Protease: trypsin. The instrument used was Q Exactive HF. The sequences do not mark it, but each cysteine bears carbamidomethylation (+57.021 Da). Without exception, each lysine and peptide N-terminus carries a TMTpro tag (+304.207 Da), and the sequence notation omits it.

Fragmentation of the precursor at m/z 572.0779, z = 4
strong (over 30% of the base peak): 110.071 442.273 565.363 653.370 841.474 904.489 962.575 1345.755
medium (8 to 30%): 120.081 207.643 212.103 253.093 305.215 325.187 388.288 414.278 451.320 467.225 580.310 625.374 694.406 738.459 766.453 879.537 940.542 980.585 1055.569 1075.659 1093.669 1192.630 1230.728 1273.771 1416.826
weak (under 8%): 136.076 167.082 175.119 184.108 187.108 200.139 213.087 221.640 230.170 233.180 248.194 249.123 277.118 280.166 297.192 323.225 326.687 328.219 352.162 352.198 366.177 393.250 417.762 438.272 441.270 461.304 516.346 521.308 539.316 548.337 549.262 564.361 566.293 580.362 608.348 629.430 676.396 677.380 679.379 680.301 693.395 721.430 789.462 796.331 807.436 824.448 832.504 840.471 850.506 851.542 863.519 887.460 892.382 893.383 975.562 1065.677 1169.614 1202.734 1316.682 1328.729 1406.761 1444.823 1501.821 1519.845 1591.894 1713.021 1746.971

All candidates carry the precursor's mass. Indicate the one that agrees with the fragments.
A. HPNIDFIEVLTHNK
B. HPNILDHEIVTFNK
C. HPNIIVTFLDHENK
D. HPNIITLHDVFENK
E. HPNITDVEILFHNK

It's D: HPNIITLHDVFENK. Matching b and y ions: 9 for A, 11 for B, 13 for C, 21 for D and 11 for E.

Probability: 0.99
Peak annotations: 110.071 -> imm H | 120.081 -> imm F | 184.108 -> int PN-28 | 212.103 -> int PN | 221.640 -> b1(2+) | 249.123 -> int FE-28 | 253.093 -> int HD | 277.118 -> int FE | 305.215 -> whole tag | 325.187 -> int PNI | 352.162 -> int HDV | 352.198 -> int TLH | 366.177 -> int LHD | 414.278 -> a1 | 438.272 -> int PNII | 442.273 -> b1 | 451.320 -> y1 | 467.225 -> int TLHD | 539.316 -> int PNIIT | 548.337 -> y2-17 | 565.363 -> y2 | 625.374 -> a3 | 653.370 -> b3 | 676.396 -> y3-18 | 677.380 -> y3-17 | 694.406 -> y3 | 738.459 -> a4 | 766.453 -> b4 | 824.448 -> y4-17 | 841.474 -> y4 | 851.542 -> a5 | 879.537 -> b5 | 940.542 -> y5 | 962.575 -> b6-18 | 980.585 -> b6 | 1055.569 -> y6 | 1065.677 -> a7 | 1075.659 -> b7-18 | 1093.669 -> b7 | 1192.630 -> y7 | 1202.734 -> a8 | 1230.728 -> b8 | 1328.729 -> b9-17 | 1345.755 -> b9 | 1406.761 -> y9 | 1416.826 -> a10 | 1444.823 -> b10 | 1501.821 -> y10-18 | 1519.845 -> y10 | 1591.894 -> b11 | 1746.971 -> y12